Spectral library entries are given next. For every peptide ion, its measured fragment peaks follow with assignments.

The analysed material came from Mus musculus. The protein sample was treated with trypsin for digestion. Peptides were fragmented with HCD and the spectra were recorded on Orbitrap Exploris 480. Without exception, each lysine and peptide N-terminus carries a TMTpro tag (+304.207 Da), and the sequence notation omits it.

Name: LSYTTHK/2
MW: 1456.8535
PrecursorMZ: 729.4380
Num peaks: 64
175.120 158
179.171 51
221.105 296
230.172 62
232.178 67
233.182 148
249.100 642
292.143 41
305.216 239 cleaved tag
320.138 283
388.290 76
390.306 104 a1
416.265 51
418.301 203 b1
421.186 77
449.181 173
451.323 329 y1
499.301 90
505.334 167 b2
578.226 54
583.379 92
588.384 337 y2
640.404 88 a3
650.388 39 b3-H2O
668.399 138 b3
689.432 195 y3
697.932 194
698.425 221
709.441 68
720.435 42 p-H2O 2+
749.291 40
751.437 47 b4-H2O
766.462 94
769.448 153 b4
790.479 120 y4
823.484 87
847.421 41
852.484 101 b5-H2O
870.497 173 b5
880.505 345
953.545 72 y5
979.557 92 a6
989.547 57 b6-H2O
991.538 61
1007.555 131 b6
1009.551 218
1025.566 113
1040.578 249 y6
1120.580 61
1138.592 170
1153.660 58
1165.753 54
1209.628 141
1225.701 75
1232.719 181
1234.709 167
1235.695 62
1253.710 50
1261.712 41
1278.719 57
1279.716 123
1295.742 194
1296.736 649
1297.734 999
Est. probability: 99%